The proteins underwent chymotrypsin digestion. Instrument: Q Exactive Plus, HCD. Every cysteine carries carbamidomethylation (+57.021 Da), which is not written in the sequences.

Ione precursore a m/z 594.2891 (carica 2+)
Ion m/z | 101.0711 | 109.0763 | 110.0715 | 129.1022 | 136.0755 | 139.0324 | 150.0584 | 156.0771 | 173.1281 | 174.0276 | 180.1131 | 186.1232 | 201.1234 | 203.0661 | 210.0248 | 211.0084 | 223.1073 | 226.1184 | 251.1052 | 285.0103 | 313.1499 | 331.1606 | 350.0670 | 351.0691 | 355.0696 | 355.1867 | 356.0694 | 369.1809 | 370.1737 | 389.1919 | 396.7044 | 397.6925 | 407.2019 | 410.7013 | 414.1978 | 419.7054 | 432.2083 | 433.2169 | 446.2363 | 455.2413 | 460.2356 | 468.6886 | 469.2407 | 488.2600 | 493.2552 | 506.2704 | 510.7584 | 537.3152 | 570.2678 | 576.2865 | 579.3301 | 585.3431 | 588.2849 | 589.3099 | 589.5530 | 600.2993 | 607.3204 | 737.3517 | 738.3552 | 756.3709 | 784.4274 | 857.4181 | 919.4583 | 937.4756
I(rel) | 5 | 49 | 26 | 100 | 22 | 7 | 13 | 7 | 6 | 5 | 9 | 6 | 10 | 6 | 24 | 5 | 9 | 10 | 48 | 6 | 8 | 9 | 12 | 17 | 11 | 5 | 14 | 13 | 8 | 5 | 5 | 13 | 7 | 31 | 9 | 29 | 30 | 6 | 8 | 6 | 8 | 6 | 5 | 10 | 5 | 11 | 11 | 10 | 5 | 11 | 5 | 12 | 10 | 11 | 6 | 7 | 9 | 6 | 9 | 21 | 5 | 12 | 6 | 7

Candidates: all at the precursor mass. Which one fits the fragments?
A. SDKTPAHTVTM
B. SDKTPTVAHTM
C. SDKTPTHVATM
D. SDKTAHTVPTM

A = SDKTPAHTVTM.

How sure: 99%
Peak annotations: imm(H) = 110.07 | y1 = 150.06 | int TV-CO = 173.13 | int TV = 201.12 | b2 = 203.07 | y2 = 251.11 | b3-H2O = 313.15 | b3 = 331.16 | b7++ = 369.18 | int TPAH = 407.20 | b8-H2O++ = 410.70 | b4-H2O = 414.20 | b8++ = 419.71 | b4 = 432.21 | b9-H2O++ = 460.24 | b9++ = 469.24 | y9++ = 493.26 | int PAHTV = 506.27 | b10-H2O++ = 510.76 | y5-H2O = 570.27 | y5 = 588.28 | b6 = 600.30 | int PAHTVT = 607.32 | b7 = 737.35 | y7-H2O = 738.36 | y7 = 756.37 | y8 = 857.42 | b9-H2O = 919.46 | b9 = 937.48